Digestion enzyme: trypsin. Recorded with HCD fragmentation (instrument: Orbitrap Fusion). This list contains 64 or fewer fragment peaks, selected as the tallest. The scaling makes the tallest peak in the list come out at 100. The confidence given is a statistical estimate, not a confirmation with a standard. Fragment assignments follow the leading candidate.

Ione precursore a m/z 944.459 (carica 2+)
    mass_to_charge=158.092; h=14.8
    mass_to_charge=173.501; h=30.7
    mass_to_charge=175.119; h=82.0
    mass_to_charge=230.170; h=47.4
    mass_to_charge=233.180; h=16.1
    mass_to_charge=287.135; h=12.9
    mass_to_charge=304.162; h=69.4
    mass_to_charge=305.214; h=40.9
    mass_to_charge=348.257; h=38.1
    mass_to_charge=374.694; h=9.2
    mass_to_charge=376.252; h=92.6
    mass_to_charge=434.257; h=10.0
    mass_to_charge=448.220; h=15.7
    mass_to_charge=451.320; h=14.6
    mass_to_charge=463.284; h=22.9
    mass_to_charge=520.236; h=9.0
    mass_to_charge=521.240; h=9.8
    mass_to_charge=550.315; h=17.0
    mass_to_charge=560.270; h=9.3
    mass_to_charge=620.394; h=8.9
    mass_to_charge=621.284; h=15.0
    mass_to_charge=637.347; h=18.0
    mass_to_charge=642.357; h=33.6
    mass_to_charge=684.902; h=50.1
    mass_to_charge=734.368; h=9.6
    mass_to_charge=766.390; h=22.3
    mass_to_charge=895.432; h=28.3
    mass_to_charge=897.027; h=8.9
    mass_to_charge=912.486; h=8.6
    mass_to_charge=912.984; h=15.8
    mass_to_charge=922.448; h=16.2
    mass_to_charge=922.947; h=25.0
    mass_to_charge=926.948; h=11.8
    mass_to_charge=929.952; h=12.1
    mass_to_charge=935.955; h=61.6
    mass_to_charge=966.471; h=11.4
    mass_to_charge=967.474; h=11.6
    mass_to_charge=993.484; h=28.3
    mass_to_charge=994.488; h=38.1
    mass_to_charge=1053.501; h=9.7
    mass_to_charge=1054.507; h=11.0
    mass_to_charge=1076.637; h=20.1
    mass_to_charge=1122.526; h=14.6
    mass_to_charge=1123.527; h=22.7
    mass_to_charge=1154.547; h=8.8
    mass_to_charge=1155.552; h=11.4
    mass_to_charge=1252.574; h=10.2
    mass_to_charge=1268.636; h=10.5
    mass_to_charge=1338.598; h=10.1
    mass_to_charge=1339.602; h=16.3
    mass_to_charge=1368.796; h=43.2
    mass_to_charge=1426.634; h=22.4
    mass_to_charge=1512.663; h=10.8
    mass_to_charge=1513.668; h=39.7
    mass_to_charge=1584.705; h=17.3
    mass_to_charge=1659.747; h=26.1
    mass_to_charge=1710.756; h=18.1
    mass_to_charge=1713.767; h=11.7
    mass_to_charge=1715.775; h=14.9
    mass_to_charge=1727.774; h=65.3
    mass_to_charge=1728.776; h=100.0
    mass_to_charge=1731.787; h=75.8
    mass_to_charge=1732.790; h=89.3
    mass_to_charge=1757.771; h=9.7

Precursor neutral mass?
1886.903 Da; that is (m/z − 1.00728) times 2.

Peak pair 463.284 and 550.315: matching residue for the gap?
The separation is 87.031, consistent with serine (S) at residue mass 87.032.

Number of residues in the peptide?
The peptide has 15 residues.

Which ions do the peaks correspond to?
175.119 → y_1
304.162 → y_2
520.236 → y_4
621.284 → y_5
734.368 → y_6
922.448 → y_8
993.484 → y_9
1122.526 → y_10
1338.598 → y_12
1512.663 → y_14
376.252 → b_1
463.284 → b_2
550.315 → b_3
637.347 → b_4
766.390 → b_5
895.432 → b_6
966.471 → b_7
1053.501 → b_8
1154.547 → b_9
158.092 → y_1-NH3
287.135 → y_2-NH3
348.257 → a_1
305.214 → cleaved tag
967.474 → b_7 iso1
1054.507 → b_8 iso1
1155.552 → b_9 iso1
1339.602 → y_12 iso1

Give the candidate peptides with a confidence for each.
- (tmtpro)-ASSSEEASTLTSEER | 99%

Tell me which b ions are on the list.
b1, b2, b3, b4, b5, b6, b7, b8 and b9.

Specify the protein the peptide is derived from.
Leucine zipper like post translational regulator 1 (Lztr1, A0ABZ3NNP9), residues 338 to 352.

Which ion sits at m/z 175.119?
m/z 175.119, ion y_1, the last residue (R), charge 1+.

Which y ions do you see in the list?
y1, y2, y4, y5, y6, y8, y9, y10, y12 and y14.